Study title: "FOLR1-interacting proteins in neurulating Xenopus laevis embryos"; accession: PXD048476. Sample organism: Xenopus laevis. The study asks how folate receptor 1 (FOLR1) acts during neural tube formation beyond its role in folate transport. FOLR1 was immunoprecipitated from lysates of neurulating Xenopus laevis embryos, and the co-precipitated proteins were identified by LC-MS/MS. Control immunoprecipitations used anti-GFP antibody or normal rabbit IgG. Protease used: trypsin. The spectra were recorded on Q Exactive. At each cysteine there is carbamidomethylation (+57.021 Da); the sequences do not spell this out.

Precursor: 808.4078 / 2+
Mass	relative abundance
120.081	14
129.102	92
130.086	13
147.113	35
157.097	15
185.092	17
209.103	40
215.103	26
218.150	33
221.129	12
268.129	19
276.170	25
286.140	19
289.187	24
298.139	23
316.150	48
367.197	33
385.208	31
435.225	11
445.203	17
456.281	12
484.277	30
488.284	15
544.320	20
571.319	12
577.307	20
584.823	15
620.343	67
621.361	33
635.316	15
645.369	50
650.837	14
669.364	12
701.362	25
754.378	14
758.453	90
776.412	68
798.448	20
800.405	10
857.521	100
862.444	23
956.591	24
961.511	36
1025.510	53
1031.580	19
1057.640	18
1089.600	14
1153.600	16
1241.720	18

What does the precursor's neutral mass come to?
Applying (m/z − 1.00728) × 2 yields 1614.801 Da.

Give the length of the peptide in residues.
The peptide has 15 residues.

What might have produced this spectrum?
1. VDTFKYNLM(+15.99)AGAAAK: near certain, 99%

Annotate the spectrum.
Imm-F: 120.081
y1-H2O: 129.102
y1-NH3: 130.086
y1: 147.113
b2: 215.103
y2: 218.150
y3: 289.187
b3-H2O: 298.139
b3: 316.150
b4-H2O: 445.203
y6: 488.284
y7-CH4SO: 571.319
y11++: 577.307
y7: 635.316
y12++: 650.837
y13-CH4SO++: 669.364
y13++: 701.362
b6: 754.378
parent-CH4SO++: 776.412
y9-CH4SO: 798.448
y9: 862.444
y10-CH4SO: 961.511
y10: 1025.510
y11-CH4SO: 1089.600
y11: 1153.600

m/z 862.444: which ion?
The ion y9 accounts for m/z 862.444: the last 9 residues (NLMAGAAAK), charge 1+.

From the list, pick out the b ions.
b2, b3 and b6.

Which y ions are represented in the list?
y1, y2, y3, y6, y7, y9, y10, y11, y12 and y13.

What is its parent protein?
Vitellogenin-A2 (P18709), residues 635 to 649; the same sequence is also encoded elsewhere (other genes: 1).